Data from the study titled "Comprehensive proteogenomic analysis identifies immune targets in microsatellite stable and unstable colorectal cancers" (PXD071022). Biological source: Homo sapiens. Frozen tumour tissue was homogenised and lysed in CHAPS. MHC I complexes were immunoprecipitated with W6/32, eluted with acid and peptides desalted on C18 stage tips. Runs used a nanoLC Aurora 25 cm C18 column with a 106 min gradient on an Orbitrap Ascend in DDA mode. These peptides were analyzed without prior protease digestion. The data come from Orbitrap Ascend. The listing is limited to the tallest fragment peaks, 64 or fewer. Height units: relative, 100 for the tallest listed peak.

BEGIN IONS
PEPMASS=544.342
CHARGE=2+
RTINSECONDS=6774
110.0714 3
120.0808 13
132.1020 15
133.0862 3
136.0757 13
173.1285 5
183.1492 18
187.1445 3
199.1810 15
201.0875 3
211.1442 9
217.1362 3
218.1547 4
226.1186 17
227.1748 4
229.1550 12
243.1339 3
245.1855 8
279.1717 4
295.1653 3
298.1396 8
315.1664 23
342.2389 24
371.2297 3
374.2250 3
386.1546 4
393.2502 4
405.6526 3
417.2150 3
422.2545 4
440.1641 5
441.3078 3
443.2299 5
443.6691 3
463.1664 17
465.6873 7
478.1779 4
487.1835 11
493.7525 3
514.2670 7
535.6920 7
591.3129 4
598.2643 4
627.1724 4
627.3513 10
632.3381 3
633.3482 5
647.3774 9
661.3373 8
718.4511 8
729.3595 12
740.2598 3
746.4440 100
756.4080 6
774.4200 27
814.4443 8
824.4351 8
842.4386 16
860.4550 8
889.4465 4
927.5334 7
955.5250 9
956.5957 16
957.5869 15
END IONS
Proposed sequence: KELLYVPLI
Estimated confidence: secure
Modifications: none; Calculated mass: 1086.6689 Da; Matched intensity: 32%; Cleavages seen: 5 of 8; Neutral mass: 1086.669 Da
Fragment assignments: 746.4440 -> b6, 342.2389 -> y3, 132.1020 -> y1, 136.0757 -> imm Y, 647.3774 -> b5, 245.1855 -> y2, 718.4511 -> a6, 227.1748 -> y2-H2O, 422.2545 -> b7²⁺, 441.3078 -> y4, 371.2297 -> b3